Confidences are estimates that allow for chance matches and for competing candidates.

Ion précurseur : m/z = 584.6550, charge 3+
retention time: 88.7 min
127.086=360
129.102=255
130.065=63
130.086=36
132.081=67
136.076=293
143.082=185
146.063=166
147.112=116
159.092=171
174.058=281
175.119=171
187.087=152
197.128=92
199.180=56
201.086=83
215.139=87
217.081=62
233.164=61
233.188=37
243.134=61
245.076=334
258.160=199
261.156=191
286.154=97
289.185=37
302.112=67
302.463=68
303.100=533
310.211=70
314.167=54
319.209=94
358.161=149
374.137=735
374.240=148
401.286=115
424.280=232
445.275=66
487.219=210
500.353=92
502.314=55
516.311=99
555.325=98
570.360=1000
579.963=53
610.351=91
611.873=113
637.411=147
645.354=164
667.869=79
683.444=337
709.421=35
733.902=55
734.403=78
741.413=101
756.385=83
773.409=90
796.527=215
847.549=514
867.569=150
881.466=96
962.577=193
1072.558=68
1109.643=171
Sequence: VWDELFDPLHVLLR
ID confidence: firm, 99%
Alternatives: none close
Formula: C84H126N20O21
Monoisotopic mass: 1750.9406 Da
Error: +1.4 ppm
Bond coverage: 9 of 13
Peak identities: 159.092 is imm W, 175.119 is y1, 258.160 is a2, 286.154 is b2, 319.209 is y5^2+, 358.161 is internal DEL, 401.286 is y3, 424.280 is y7^2+, 500.353 is y4, 555.325 is y9^2+, 611.873 is y10^2+, 637.411 is y5, 667.869 is y11-NH3^2+, 733.902 is y12^2+, 734.403 is y12^2+ isotope, 847.549 is y7, 962.577 is y8, 1109.643 is y9

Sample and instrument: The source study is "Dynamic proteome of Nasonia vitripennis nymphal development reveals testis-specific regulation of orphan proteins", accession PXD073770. Origin (species): Nasonia vitripennis. Peptides were produced with trypsin as the protease. Mass spectrometer used: Q Exactive HF.